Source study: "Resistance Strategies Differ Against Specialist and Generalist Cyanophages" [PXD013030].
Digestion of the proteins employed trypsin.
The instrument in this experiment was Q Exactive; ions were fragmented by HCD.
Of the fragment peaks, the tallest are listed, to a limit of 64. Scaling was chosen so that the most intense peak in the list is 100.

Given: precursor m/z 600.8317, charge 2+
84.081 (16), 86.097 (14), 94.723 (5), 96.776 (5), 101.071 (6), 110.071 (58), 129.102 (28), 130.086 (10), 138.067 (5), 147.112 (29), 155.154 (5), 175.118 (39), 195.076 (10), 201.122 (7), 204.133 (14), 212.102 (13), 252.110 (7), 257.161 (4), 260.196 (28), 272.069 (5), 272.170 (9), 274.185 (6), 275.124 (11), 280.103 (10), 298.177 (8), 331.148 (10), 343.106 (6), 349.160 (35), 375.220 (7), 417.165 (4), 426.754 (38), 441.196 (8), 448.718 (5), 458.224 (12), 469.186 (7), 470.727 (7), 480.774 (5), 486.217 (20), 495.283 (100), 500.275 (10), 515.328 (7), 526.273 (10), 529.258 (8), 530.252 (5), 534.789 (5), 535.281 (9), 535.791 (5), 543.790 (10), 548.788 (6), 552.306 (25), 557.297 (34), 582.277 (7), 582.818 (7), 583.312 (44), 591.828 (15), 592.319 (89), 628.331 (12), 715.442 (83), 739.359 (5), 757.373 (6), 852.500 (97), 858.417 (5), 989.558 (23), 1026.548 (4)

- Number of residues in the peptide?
  Its length is 10 residues.

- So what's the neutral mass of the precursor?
  That works out to 1199.649 Da: (m/z − 1.00728) × 2.

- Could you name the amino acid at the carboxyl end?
  It is arginine (R).

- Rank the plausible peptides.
  PNHHISQIVR - 99%

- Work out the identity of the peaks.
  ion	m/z
imm(L/I)	86.097
imm(Q)	101.071
imm(H)	110.071
y1	175.118
b2-NH3	195.076
int. IS	201.122
b2	212.102
int. NH	252.110
y2-NH3	257.161
y2	274.185
int. HH	275.124
b3-H2O	331.148
b3	349.160
y7^2	426.754
a4	458.224
b4	486.217
y8^2	495.283
y4	515.328
y9-NH3^2	543.790
y9^2	552.306
b5-NH3	582.277
precursor-H2O^2	591.828
precursor-NH3^2	592.319
y6	715.442
y7	852.500
y8	989.558
b9	1026.548

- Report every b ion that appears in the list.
  b2, b3, b4 and b9.

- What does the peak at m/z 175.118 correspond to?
  The peak at m/z 175.118 belongs to y1, i.e. the last residue (R), charge 1+.